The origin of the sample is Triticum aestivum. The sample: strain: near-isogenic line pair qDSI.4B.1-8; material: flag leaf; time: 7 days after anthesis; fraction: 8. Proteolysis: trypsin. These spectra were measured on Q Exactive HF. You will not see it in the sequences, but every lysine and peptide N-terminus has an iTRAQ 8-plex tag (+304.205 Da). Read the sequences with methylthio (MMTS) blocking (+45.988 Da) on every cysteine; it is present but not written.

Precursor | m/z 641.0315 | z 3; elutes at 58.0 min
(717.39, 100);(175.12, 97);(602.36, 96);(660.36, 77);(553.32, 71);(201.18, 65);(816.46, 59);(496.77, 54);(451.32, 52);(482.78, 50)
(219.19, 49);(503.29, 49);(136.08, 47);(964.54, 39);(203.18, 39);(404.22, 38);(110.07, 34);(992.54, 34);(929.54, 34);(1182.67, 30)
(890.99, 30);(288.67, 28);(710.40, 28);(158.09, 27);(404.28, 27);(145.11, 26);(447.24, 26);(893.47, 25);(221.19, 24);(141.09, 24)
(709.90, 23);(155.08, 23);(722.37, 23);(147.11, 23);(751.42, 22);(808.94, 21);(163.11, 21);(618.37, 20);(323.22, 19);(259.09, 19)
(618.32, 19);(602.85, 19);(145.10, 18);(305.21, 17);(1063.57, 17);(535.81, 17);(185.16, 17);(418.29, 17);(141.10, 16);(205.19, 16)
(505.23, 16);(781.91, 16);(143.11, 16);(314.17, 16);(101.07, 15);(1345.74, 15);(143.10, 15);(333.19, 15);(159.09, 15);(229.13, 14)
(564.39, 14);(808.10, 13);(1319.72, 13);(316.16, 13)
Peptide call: DRYPGVLVDVVASAR (99%)
Elemental formula: C78[13C]7H141N24[15N]O25; Theoretical neutral mass: 1920.0736 Da; Error: -0.5 ppm; Explained intensity: 59%; Bond coverage: 12 of 14; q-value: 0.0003; Observed mass: 1920.073 Da
Peak labels: Imm-Y (136.08), int(PG) (155.08), y(1)-NH3+ (158.09), y(1)+ (175.12), y(2)-NH3+ (229.13), b(2)++ (288.67), int(VDV) (314.17), y(3)-NH3+ (316.16), y(3)+ (333.19), y(4)+ (404.22), b(5)++ (447.24), b(6)++ (496.77), y(5)+ (503.29), b(7)++ (553.32), y(6)+ (602.36), b(8)++ (602.85), b(9)++ (660.36), b(10)++ (709.90), b(10)++ 13C (710.40), y(7)+ (717.39), b(3)-NH3+ (722.37), y(14)++ (751.42), y(8)+ (816.46), b(5)+ (893.47), y(9)+ (929.54), a(6)+ (964.54), b(6)+ (992.54), y(12)+ (1182.67), b(9)+ (1319.72), y(13)+ (1345.74)